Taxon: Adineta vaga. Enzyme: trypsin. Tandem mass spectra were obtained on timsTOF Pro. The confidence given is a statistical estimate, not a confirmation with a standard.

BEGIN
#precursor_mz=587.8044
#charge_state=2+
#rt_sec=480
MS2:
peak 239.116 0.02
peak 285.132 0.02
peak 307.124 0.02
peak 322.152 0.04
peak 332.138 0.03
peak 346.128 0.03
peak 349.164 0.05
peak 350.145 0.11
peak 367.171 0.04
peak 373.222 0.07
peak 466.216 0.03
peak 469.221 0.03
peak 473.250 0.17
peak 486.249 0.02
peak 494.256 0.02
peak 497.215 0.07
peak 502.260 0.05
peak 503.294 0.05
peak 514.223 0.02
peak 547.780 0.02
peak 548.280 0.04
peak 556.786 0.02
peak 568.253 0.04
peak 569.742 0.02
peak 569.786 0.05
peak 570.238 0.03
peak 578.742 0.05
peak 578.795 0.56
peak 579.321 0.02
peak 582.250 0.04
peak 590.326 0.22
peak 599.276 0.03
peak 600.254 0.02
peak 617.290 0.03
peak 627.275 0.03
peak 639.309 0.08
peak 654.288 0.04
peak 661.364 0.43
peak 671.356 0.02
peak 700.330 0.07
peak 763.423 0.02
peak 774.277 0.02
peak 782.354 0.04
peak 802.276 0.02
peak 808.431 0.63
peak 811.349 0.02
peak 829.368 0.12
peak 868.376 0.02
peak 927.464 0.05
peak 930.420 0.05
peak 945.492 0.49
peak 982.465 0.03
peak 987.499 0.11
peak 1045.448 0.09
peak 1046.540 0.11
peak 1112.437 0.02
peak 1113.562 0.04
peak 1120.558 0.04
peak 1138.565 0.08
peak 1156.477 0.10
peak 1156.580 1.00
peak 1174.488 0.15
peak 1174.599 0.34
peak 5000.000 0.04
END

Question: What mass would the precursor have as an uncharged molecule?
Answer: 1173.594 Da [(m/z − 1.00728) × 2].

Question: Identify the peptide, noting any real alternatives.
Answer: QTHFASQVTR
Match confidence: almost certain, 99%

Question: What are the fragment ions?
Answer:
- internal TH, 239.116
- b3-H2O, 349.164
- b3-NH3, 350.145
- b3, 367.171
- y8++, 473.250
- b4-NH3, 497.215
- y4, 503.294
- b5-NH3, 568.253
- parent-H2O++, 578.795
- y5, 590.326
- y6, 661.364
- b7-H2O, 782.354
- y7, 808.431
- y8, 945.492
- y9, 1046.540
- parent, 1174.599

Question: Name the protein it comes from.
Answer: Cytosolic purine 5'-nucleotidase (XAT740_LOCUS5637, A0A813W8Z6, Adineta ricciae), residues 454 to 463; it is shared, with other genes numbering 8.

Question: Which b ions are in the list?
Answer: b3.

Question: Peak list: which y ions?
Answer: y4, y5, y6, y7, y8 and y9.

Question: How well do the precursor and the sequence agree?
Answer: The deviation from the calculated m/z of 587.8018 is +4.4 ppm.